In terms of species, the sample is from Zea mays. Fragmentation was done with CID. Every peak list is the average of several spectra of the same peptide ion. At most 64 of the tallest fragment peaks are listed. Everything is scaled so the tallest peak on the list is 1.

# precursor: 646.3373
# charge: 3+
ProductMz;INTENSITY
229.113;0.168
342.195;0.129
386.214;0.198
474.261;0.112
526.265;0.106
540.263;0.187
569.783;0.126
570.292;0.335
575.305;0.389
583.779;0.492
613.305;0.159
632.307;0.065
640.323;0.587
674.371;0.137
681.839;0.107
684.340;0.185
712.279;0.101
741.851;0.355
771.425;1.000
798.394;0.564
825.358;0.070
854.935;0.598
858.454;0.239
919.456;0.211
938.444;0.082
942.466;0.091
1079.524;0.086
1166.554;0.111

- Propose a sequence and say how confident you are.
  #1 VEIIDKEDHSPVTIADR [99%]

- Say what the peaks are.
  474.261: y(4)+ | 575.305: y(5)+ | 674.371: y(6)+ | 771.425: y(7)+ | 386.214: y(7)++ | 858.454: y(8)+ | 684.340: y(12)++ | 741.851: y(13)++ | 798.394: y(14)++ | 854.935: y(15)++ | 570.292: y(15)+++ | 919.456: y(16)++ | 613.305: y(16)+++ | 229.113: b(2)+ | 342.195: b(3)+ | 942.466: b(8)+ | 1079.524: b(9)+ | 540.263: b(9)++ | 1166.554: b(10)+ | 583.779: b(10)++ | 632.307: b(11)++ | 681.839: b(12)++ | 640.323: p-H2O+++